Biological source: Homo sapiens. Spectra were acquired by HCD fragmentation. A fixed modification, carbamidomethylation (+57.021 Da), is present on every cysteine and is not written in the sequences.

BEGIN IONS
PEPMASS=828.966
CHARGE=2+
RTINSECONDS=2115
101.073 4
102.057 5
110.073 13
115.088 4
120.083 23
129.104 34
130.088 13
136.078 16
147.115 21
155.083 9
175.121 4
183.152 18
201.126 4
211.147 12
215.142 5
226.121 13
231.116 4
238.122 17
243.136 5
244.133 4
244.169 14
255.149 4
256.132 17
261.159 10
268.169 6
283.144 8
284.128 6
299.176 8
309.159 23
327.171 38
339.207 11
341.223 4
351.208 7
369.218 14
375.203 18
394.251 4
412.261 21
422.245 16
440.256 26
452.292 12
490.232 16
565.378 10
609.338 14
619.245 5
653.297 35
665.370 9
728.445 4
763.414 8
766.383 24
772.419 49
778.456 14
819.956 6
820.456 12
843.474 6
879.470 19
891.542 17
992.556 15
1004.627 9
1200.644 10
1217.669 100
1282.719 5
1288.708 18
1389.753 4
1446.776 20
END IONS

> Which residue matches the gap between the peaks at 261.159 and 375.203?
A residue mass of 114.043, that of asparagine (N), matches the observed gap of 114.044.

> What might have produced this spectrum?
LPGTAPKLLIYDNNK
Chance of being right: 0.99
Could also be: n/a

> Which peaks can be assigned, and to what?
129.104 = y1-H2O; 130.088 = y1-NH3; 136.078 = imm. Y; 147.115 = y1; 155.083 = internal PG; 183.152 = a2; 211.147 = b2; 238.122 = internal PGT-H2O; 244.133 = y2-NH3; 256.132 = internal PGT; 261.159 = y2; 268.169 = b3; 327.171 = internal PGTA; 341.223 = a4; 351.208 = b4-H2O; 369.218 = b4; 375.203 = y3; 412.261 = a5; 422.245 = b5-H2O; 440.256 = b5; 490.232 = y4; 653.297 = y5; 766.383 = y6; 879.470 = y7; 992.556 = y8

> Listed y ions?
y1, y2, y3, y4, y5, y6, y7 and y8.

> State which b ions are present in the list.
b2, b3, b4 and b5.

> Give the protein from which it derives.
Immunoglobulin lambda variable 1-51 (IGLV1-51, P01701), residues 59 to 73.